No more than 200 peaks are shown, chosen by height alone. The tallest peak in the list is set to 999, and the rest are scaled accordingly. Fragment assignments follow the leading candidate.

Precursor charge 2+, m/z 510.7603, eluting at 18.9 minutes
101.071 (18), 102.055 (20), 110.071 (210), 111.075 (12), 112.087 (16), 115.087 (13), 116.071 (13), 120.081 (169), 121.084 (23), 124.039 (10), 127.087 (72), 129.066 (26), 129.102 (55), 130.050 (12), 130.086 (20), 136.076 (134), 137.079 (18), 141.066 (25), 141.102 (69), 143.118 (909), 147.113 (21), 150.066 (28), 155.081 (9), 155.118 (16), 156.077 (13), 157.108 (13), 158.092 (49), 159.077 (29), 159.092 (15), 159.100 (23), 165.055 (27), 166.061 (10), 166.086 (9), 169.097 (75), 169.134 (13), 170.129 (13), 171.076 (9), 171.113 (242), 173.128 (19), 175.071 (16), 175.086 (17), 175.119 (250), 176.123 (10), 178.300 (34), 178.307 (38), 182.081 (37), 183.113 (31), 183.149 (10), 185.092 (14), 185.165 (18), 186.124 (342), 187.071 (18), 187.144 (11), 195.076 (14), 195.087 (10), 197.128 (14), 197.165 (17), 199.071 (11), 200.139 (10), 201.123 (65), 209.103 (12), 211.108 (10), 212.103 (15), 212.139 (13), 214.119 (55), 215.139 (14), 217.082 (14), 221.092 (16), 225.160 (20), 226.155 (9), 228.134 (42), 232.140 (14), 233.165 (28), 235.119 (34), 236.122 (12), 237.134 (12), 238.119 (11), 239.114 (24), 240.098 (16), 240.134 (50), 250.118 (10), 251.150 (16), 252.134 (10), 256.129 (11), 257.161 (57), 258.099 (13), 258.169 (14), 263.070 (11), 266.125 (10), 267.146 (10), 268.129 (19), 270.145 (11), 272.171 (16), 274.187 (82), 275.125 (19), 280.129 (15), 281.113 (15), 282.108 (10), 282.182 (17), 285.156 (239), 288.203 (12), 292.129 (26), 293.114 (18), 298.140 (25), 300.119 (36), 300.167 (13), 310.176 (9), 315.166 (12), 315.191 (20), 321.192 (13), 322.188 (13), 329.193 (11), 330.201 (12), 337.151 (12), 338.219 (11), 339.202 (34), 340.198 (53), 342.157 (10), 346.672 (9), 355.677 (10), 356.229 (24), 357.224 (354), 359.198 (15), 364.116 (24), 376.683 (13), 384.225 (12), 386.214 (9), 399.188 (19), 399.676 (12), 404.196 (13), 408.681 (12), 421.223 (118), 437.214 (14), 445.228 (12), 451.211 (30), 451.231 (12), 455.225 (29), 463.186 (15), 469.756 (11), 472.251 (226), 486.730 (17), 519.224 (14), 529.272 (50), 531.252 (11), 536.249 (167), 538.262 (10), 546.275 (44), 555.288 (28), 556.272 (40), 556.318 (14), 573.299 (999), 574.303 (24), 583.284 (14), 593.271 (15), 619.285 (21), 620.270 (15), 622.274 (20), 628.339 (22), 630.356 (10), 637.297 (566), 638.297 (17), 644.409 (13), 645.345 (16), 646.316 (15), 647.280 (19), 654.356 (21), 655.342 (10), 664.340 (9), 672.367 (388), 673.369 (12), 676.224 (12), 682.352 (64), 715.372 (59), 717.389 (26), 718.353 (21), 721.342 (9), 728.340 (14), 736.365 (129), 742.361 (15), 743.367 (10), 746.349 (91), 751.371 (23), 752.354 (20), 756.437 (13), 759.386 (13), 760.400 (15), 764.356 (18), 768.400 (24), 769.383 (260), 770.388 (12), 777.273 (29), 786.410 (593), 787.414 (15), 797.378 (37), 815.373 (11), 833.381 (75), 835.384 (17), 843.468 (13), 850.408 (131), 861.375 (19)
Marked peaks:
  175.119 y1 +R
  274.187 y2 +V
  421.223 y3 +M(ox)
  536.249 y4 +D
  637.297 y5 +T
  736.365 y6 +V
  850.408 y7 +N
  171.113 b2 +GL
  285.156 b3 +N
  384.225 b4 +V
  157.108 y1-H2O
  158.092 y1-NH3
  357.224 y3-CH4SO
  404.196 y3-NH3
  472.251 y4-CH4SO
  519.224 y4-NH3
  573.299 y5-CH4SO
  619.285 y5-H2O
  620.270 y5-NH3
  672.367 y6-CH4SO
  718.353 y6-H2O
  786.410 y7-CH4SO
  833.381 y7-NH3
  267.146 b3-H2O
  268.129 b3-NH3
  143.118 a2
  257.161 a3
  356.229 a4
  315.166 NVT internal
  364.116 TDM(ox) internal
  463.186 VTDM(ox) internal
  112.087 imm R-NH3
  176.123 y1 iso1
  574.303 y5-CH4SO iso1
  638.297 y5 iso1
  673.369 y6-CH4SO iso1
  787.414 y7-CH4SO iso1
Call: GLNVTDM(ox)VR (99%)
Modifications: oxidation on M7
Chemical formula: C41H73N13O15S
Calculated monoisotopic mass: 1019.5070 Da
Error: -0.9 ppm
Matched intensity: 57%
Measured neutral mass: 1019.506 Da

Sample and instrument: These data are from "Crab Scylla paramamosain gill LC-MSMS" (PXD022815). Sample species: Scylla paramamosain. Digestion: trypsin. Measured on Orbitrap Fusion Lumos (HCD).